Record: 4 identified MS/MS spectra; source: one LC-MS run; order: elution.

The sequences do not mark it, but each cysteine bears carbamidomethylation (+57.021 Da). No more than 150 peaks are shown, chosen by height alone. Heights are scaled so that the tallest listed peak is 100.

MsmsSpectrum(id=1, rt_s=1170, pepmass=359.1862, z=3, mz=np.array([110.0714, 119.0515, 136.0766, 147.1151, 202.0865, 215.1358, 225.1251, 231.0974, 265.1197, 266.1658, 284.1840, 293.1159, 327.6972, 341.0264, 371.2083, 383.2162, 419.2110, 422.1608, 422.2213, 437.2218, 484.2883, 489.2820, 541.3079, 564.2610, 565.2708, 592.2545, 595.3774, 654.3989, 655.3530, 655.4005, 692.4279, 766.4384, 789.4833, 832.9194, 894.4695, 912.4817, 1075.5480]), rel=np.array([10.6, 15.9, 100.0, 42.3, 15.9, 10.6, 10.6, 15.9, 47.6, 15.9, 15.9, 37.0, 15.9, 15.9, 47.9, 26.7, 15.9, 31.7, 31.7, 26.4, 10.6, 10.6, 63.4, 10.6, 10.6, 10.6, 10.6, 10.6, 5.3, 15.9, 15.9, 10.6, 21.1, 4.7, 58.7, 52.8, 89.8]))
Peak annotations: 110.07 is imm(H), 136.08 is imm(Y), 147.12 is y1, 265.12 is a2, 293.12 is b2, 327.70 is y6^2+, 371.21 is y3, 383.22 is y7-H2O^2+, 422.16 is b3, 484.29 is y4, 541.31 is y5, 592.25 is b5, 654.40 is y6, 894.47 is y8-H2O, 912.48 is y8, 1075.55 is precursor
Candidate peptides:
* YEELGLSHK: 99%
Modifications: none
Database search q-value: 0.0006
Source protein: Myosin-9 isoform X1 (LOC101513296, A0A3Q7YFX4)
Residues: 131-139
Taxon: Cicer arietinum

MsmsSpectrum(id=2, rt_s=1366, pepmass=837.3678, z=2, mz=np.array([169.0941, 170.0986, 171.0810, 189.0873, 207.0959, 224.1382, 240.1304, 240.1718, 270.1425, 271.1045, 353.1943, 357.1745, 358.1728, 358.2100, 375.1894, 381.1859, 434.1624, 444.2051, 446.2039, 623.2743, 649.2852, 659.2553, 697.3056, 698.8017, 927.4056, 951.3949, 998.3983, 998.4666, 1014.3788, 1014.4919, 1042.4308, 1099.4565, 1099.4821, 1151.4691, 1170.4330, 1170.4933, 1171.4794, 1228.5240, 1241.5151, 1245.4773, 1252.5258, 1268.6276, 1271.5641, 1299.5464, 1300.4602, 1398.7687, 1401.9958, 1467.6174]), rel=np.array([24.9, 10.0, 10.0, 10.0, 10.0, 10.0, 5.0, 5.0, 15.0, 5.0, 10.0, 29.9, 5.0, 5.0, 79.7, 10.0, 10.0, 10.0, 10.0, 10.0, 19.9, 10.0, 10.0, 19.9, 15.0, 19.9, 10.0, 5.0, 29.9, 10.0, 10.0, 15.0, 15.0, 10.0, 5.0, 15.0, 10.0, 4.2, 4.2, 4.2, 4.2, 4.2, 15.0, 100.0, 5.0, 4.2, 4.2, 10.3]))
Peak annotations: 169.09 is internal-PA, 189.09 is y2-H2O, 207.10 is y2, 270.14 is internal-PAT, 357.17 is y4-H2O, 375.19 is y4, 446.20 is b4, 659.26 is b6-H2O, 698.80 is b13^2+, 927.41 is b8, 1042.43 is b9, 1099.46 is b10, 1170.49 is b11, 1228.52 is y12, 1299.55 is b12, 1467.62 is b14
Candidate peptides:
* ATICCALHDGAEPATS: 99%
Modifications: only the fixed ones
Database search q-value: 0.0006
Source protein: Target of rapamycin complex subunit LST8 (LOC101511790, A0A1S2XC07)
Residues: 301-316
Taxon: Cicer arietinum

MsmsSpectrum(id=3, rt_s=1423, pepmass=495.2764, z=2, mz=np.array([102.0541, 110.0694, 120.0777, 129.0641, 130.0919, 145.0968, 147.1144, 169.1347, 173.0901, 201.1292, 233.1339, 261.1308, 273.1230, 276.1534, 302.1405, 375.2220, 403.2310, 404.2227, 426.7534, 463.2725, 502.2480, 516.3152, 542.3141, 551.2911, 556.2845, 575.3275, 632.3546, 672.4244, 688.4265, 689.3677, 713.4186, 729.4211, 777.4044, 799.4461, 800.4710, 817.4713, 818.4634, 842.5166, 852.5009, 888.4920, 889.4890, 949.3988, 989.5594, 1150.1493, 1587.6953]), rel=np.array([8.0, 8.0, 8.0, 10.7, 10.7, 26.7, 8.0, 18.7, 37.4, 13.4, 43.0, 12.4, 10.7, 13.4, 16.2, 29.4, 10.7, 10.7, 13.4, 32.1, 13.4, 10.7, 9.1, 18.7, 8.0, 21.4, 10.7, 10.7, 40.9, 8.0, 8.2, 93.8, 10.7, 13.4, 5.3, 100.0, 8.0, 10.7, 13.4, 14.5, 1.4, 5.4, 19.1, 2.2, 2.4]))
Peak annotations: 102.05 is imm(E), 145.10 is a2, 147.11 is y1, 173.09 is b2, 276.15 is y2, 302.14 is b3, 375.22 is y3, 502.25 is b5, 575.33 is y5, 688.43 is y6, 799.45 is y7-H2O, 817.47 is y7, 888.49 is y8, 889.49 is y8 13C
Candidate peptides:
* TAELSLVEK: 90%
Modifications: none
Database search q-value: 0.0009
Source protein: transketolase (LOC101511760, A0A3Q7YF59)
Residues: 73-81
Taxon: Cicer arietinum

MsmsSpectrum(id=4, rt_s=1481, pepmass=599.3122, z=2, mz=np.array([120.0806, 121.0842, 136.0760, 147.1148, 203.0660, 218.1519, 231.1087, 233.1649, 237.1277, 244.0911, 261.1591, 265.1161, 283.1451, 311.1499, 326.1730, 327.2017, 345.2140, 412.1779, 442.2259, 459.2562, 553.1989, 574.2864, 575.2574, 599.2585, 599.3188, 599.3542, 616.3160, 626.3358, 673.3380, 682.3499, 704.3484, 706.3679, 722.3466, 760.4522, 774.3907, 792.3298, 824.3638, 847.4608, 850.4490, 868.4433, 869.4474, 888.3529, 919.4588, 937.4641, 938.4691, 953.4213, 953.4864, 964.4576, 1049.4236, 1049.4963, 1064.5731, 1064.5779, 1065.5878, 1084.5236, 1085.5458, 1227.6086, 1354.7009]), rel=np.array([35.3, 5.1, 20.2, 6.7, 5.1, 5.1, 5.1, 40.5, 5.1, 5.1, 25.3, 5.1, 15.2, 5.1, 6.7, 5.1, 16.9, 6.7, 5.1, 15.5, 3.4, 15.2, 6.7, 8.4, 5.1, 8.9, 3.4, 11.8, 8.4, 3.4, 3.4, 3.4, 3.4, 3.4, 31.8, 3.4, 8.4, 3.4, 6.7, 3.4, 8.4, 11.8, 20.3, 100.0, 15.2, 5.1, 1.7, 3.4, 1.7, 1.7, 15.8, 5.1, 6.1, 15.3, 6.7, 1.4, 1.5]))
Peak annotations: 120.08 is imm(F), 121.08 is imm(F) 13C, 136.08 is imm(Y), 147.11 is y1, 233.16 is a2, 261.16 is b2, 265.12 is internal-YT, 327.20 is y3-H2O, 345.21 is y3, 442.23 is y4-NH3, 459.26 is y4, 574.29 is y5, 774.39 is y7, 919.46 is y8-H2O, 937.46 is y8, 938.47 is y8 13C, 1084.52 is y9
Candidate peptides:
* IFYTVDNPTK: 99%
Modifications: none
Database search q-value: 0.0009
Source protein: NADH-cytochrome b5 reductase (LOC101489874, A0A1S2YQY0)
Residues: 247-256
Taxon: Cicer arietinum

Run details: The sample under study is from Cicer arietinum. Cleavage enzyme: trypsin. MS used: TripleTOF 6600.